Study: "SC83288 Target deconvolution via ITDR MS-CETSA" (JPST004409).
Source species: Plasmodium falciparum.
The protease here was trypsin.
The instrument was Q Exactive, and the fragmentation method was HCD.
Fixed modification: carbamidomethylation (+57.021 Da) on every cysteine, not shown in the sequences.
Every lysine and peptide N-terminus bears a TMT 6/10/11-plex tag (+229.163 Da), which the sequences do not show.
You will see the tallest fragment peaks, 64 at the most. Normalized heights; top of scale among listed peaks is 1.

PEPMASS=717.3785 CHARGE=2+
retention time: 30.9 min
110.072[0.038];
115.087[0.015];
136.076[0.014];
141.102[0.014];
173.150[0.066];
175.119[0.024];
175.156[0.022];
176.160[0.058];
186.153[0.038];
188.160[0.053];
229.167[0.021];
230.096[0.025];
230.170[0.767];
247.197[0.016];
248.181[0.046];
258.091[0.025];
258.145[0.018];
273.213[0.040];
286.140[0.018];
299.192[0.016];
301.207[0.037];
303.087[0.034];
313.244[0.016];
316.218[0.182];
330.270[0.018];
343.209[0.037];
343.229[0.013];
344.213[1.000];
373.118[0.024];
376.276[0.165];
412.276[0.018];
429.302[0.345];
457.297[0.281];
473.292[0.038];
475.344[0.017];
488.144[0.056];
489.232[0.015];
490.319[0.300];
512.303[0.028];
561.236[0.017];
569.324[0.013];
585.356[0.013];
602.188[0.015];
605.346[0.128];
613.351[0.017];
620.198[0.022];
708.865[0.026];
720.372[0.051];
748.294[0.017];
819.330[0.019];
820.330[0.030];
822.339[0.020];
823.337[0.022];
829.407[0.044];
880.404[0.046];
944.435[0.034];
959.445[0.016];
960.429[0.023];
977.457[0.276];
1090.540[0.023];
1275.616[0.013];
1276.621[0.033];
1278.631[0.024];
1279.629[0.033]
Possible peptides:
#1 NIPCDDNK | 99%
PTMs: only the fixed ones
Theoretical neutral mass: 1432.7386 Da
Mass error: +2.7 ppm
Matched intensity: 79%
Organism: Plasmodium falciparum
Neutral mass: 1432.742 Da
Residues the ladder does not order: none
Fragment assignments: PC-28 internal = 230.096, intact tag = 230.170, PC internal = 258.091, a_1 = 316.218, b_1 = 344.213, PCD internal = 373.118, y_1 = 376.276, a_2 = 429.302, b_2 = 457.297, y_2-17 = 473.292, PCDD internal = 488.144, y_6^2+ = 489.232, y_2 = 490.319, PCDDN internal = 602.188, y_3 = 605.346, p-17^2+ = 708.865, y_4 = 720.372, b_5 = 829.407, y_5 = 880.404, b_6 = 944.435, y_6-18 = 959.445, y_6-17 = 960.429, y_6 = 977.457, y_7 = 1090.540